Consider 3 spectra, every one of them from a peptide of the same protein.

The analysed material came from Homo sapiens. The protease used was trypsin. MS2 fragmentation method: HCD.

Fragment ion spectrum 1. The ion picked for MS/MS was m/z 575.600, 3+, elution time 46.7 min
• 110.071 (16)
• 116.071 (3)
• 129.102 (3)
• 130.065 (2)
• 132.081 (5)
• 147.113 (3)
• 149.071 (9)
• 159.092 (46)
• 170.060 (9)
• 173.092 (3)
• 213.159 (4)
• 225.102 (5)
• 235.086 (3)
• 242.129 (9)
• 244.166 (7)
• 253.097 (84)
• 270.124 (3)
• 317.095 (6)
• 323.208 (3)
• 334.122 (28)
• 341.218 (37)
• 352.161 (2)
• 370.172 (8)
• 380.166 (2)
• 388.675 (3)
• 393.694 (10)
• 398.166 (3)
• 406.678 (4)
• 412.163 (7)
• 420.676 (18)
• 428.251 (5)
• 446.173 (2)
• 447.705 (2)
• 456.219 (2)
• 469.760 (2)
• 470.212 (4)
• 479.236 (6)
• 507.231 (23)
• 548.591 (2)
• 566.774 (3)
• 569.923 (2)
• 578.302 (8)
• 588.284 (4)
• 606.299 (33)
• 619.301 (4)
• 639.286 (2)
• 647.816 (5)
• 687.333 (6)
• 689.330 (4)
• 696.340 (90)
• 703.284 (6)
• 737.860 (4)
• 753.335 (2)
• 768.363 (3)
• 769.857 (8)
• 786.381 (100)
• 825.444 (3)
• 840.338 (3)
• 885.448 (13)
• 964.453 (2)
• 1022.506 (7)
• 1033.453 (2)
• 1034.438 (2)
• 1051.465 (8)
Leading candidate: WM(ox)PGSQHVPTC(cam)SPPK
Chance of being right: 0.99
Peak annotations: 110.07 is immonium H, 129.10 is y1-H2O, 147.11 is y1, 159.09 is immonium W, 244.17 is y2, 270.12 is b2-CH4SO, 323.21 is y3-H2O, 334.12 is b2, 341.22 is y3, 370.17 is internal PGSQ, 393.69 is y7^2+, 412.16 is b7-NH3^2+, 420.68 is b7^2+, 428.25 is y4, 446.17 is internal PTC(cam)S, 470.21 is b8^2+, 507.23 is internal PGSQH, 569.92 is prec-NH3^3+, 588.28 is y5, 606.30 is internal PGSQHV, 619.30 is y11^2+, 639.29 is b6-CH4SO, 647.82 is y12^2+, 687.33 is y13-H2O^2+, 689.33 is y6, 696.34 is y13^2+, 703.28 is b6, 737.86 is y14-CH4SO^2+, 768.36 is y7-H2O, 769.86 is y14^2+, 786.38 is y7, 840.34 is b7, 885.45 is y8, 1022.51 is y9

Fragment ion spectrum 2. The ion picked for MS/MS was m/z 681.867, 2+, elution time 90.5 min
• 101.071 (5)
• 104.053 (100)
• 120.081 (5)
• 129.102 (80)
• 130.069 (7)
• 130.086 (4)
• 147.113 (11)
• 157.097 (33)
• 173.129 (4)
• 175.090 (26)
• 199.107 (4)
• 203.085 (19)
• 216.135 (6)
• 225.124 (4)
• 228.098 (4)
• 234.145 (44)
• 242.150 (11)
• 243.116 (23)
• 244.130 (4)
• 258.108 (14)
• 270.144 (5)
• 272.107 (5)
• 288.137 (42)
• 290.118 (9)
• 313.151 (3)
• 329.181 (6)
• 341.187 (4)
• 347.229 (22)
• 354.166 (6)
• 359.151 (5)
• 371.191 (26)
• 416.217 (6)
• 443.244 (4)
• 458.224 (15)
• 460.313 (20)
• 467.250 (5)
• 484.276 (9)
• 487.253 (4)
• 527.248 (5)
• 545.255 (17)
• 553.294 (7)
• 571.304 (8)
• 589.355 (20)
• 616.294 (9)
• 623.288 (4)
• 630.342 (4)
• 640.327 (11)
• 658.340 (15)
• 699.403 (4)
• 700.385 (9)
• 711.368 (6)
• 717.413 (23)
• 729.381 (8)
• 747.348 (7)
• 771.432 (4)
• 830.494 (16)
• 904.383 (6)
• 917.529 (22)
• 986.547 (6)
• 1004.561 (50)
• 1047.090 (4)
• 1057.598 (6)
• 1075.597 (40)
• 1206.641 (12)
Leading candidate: GVMASSLQELISK
Chance of being right: 0.99
Peak annotations: 101.07 is immonium Q, 104.05 is immonium M, 129.10 is a2, 130.09 is y1-NH3, 147.11 is y1, 157.10 is b2, 175.09 is internal MA-CO, 203.09 is internal MA, 216.14 is y2-H2O, 234.15 is y2, 242.15 is internal LQ, 258.11 is internal QE, 272.11 is internal MAS-H2O, 288.14 is b3, 290.12 is internal MAS, 329.18 is internal SLQ, 347.23 is y3, 371.19 is internal LQE, 458.22 is internal SLQE, 460.31 is y4, 484.28 is internal LQEL, 589.36 is y5, 699.40 is y6-H2O, 700.39 is y6-NH3, 717.41 is y6, 830.49 is y7, 917.53 is y8, 986.55 is y9-H2O, 1004.56 is y9, 1075.60 is y10, 1206.64 is y11

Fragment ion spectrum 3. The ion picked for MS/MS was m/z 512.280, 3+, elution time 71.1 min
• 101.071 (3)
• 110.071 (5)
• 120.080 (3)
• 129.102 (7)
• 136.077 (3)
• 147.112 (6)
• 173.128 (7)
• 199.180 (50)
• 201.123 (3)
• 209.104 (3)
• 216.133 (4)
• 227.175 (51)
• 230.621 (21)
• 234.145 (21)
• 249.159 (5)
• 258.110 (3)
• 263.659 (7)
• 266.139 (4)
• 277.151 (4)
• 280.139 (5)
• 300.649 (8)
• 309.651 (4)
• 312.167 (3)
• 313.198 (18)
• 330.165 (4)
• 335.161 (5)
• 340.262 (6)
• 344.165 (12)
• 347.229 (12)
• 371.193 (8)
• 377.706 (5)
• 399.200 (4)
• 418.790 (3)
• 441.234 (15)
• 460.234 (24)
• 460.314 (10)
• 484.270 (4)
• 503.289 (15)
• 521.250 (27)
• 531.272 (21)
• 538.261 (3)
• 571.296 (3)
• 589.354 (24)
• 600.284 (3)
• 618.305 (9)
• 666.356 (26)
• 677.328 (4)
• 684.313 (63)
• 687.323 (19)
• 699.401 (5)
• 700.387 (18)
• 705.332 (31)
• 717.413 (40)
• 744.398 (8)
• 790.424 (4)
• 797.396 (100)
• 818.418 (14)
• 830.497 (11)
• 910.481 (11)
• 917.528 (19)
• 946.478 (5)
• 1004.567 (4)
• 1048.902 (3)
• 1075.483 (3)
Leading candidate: RGVM(ox)ASSLQELISK
Chance of being right: 0.99
Peak annotations: 101.07 is immonium Q, 129.10 is y1-H2O, 147.11 is y1, 173.13 is internal SL-CO, 199.18 is internal LI-CO, 201.12 is internal SL, 216.13 is y2-H2O, 227.18 is internal LI, 230.62 is b4^2+, 234.15 is y2, 258.11 is internal QE, 266.14 is b5^2+, 300.65 is b6-H2O^2+, 309.65 is b6^2+, 313.20 is b3, 344.17 is b7-H2O^2+, 347.23 is y3, 371.19 is internal LQE, 460.23 is b4, 460.31 is y4, 531.27 is b5, 538.26 is b10^2+, 589.35 is y5, 600.28 is b6-H2O, 618.31 is b6, 687.32 is b7-H2O, 699.40 is y6-H2O, 700.39 is y6-NH3, 705.33 is b7, 717.41 is y6, 790.42 is a8, 818.42 is b8, 830.50 is y7, 917.53 is y8, 946.48 is b9, 1004.57 is y9

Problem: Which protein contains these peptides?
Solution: Lipid transferase CIDEA (CIDEA, O60543).

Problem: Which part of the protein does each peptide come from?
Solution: RGVMASSLQELISK (48-61), GVMASSLQELISK (49-61), WMPGSQHVPTCSPPK (108-122).

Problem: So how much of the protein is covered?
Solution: 13% (29 of 219 residues).